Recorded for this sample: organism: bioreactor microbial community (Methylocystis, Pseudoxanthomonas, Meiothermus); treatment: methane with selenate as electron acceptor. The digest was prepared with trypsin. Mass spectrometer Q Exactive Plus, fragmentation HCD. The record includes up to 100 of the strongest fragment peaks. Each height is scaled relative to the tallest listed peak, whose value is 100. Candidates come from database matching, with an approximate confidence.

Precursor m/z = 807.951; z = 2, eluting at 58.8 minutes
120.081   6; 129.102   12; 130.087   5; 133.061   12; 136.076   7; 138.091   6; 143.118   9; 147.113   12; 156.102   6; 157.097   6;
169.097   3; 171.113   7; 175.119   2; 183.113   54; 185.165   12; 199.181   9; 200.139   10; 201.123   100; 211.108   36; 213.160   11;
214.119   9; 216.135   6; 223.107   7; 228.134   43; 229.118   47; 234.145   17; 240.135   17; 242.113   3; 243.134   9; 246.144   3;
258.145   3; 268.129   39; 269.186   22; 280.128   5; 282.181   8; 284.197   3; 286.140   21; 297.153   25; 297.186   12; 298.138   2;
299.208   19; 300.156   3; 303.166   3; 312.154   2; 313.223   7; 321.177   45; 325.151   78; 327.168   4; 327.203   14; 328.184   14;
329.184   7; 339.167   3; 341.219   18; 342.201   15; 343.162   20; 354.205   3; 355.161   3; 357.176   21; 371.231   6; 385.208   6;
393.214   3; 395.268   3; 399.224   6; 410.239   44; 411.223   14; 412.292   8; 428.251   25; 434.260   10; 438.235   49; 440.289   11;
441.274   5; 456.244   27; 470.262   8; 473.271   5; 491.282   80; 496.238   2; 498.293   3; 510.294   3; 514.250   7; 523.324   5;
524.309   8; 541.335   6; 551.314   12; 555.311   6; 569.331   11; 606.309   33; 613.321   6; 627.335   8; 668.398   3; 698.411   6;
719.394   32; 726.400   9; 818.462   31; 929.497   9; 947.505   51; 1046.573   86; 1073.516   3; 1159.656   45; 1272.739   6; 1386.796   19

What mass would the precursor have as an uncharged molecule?
Mass (neutral) 1613.887 Da, computed as (m/z − 1.00728) × 2.

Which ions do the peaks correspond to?
147.113 → y1 +K
234.145 → y2 +S
321.177 → y3 +S
434.260 → y4 +L
491.282 → y5 +G
606.309 → y6 +D
719.394 → y7 +L
818.462 → y8 +V
947.505 → y9 +E
1046.573 → y10 +V
1159.656 → y11 +I
1272.739 → y12 +L
1386.796 → y14 +GG
229.118 → b2 +Q[Deamidated]V
286.140 → b3 +G
343.162 → b4 +G
456.244 → b5 +L
569.331 → b6 +I
668.398 → b7 +V
129.102 → y1-H2O
130.087 → y1-NH3
216.135 → y2-H2O
303.166 → y3-H2O
473.271 → y5-H2O
929.497 → y9-H2O
211.108 → b2-H2O
268.129 → b3-H2O
325.151 → b4-H2O
438.235 → b5-H2O
551.314 → b6-H2O
201.123 → a2
258.145 → a3
428.251 → a5
541.335 → a6
143.118 → internal GL-CO
157.097 → internal VG
171.113 → internal GL
185.165 → internal IV-CO
213.160 → internal IV
214.119 → internal VGG
228.134 → internal GGL
284.197 → internal GLI
327.203 → internal VGGL
328.184 → internal VEV
341.219 → internal GGLI
342.201 → internal IVE
385.208 → internal VLDG
399.224 → internal LDGL
441.274 → internal IVEV

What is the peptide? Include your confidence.
Q[Deamidated]VGGLIVEVLDGLSSK
Reliability: confident, 99%

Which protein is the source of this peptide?
Serine hydroxymethyltransferase (glyA_2, A0A9W6GTI2, Methylocystis echinoides), residues 383 to 398.

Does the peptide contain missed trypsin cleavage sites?
Missed sites: 0.

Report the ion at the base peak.
The peak at m/z 201.123 is assigned to a2, which represents the first 2 residues (QV), charge 1+, minus CO.

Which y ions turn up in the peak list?
y1, y2, y3, y4, y5, y6, y7, y8, y9, y10, y11, y12 and y14.